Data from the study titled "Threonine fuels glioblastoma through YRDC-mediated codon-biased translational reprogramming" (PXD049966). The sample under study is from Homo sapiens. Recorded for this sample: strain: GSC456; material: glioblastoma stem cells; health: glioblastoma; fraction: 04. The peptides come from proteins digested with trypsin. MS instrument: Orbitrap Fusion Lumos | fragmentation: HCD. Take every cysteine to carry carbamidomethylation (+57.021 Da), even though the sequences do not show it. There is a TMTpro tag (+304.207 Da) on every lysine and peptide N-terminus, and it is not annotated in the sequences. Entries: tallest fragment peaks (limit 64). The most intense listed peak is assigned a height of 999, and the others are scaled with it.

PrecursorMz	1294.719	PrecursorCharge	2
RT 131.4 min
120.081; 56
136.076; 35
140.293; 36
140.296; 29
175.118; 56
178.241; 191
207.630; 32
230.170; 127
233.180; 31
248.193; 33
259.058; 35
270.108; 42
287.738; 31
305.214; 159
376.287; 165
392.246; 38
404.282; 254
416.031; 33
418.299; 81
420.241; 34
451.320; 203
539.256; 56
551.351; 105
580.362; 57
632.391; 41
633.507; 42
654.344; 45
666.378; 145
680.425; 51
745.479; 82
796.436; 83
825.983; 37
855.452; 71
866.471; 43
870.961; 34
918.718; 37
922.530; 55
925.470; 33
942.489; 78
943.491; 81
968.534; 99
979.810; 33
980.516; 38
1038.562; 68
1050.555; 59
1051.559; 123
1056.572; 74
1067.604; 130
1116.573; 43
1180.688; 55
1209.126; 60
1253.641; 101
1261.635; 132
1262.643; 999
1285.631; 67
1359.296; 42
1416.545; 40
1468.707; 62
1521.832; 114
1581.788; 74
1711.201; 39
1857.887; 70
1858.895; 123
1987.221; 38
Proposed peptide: QSTSFLVLQEILESEEK
Confidence: 98%
Molecular formula: C103[13C]14H192N22[15N]4O38
Theoretical neutral mass: 2587.4242 Da
Intensity explained: 20%
Bond coverage: 9 of 16
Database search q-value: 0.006
Precursor neutral mass: 2587.423 Da
Stretches of unproven order: Q1-F5, Q9-I11, S14-E15
Peaks accounted for: imm F (120.081), cleaved tag (305.214), y1 (451.320), y2 (580.362), y4 (796.436), b5 (855.452), y5 (925.470), b6 (968.534), y6 (1038.562), b7 (1067.604), b8 (1180.688), y10 (1521.832)